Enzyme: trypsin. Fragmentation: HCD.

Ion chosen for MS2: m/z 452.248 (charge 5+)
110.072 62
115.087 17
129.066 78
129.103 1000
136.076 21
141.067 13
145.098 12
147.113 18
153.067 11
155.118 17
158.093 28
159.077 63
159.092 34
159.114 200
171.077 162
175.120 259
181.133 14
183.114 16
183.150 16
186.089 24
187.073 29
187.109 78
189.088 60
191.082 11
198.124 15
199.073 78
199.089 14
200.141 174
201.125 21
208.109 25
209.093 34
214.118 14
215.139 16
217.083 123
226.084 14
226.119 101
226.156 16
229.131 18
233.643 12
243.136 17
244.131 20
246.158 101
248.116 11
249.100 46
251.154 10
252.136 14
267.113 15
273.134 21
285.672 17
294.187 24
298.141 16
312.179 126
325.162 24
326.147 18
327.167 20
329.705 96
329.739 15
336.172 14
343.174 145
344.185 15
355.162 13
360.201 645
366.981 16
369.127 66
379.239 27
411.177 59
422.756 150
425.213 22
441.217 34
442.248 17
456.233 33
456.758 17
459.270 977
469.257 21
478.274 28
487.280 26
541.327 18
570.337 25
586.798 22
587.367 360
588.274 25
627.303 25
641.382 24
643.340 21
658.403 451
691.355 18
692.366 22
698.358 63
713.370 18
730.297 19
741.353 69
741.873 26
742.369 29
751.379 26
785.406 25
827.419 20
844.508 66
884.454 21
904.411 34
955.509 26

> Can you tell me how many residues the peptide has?
20 residues.

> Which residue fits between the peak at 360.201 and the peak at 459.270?
Spacing 99.069 -> valine (V), residue mass 99.068.

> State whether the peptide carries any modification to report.
None to report.

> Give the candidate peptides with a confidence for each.
TDKNEKGRQNLESVAKVNAR (confidence 99%)

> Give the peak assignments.
y4	459.27
y3	360.20
y6	658.40
y5	587.37
y1	175.12
int. SV-CO	159.11
int. AK	200.14
y8++	422.76
y3-NH3	343.17
b2	217.08
y2	246.16
y6++	329.71
int. SV	187.11
b2-H2O	199.07
y8	844.51
a2	189.09
int. GRQN	456.23
b13-NH3++	742.37
y1-NH3	158.09
y9-H2O++	478.27
y7++	379.24
y9++	487.28
b13-H2O++	741.87
y5-NH3	570.34
y6-NH3	641.38
int. NA	186.09
y5++	294.19
int. DK	244.13
b15-NH3++	827.42
b3-H2O	327.17
y2-NH3	229.13
y5-NH3++	285.67
int. LE	243.14
y4-NH3	442.25
int. LE-CO	215.14
int. VN	214.12

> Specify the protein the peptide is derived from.
Sciellin (SCEL, O95171), residues 320 to 339.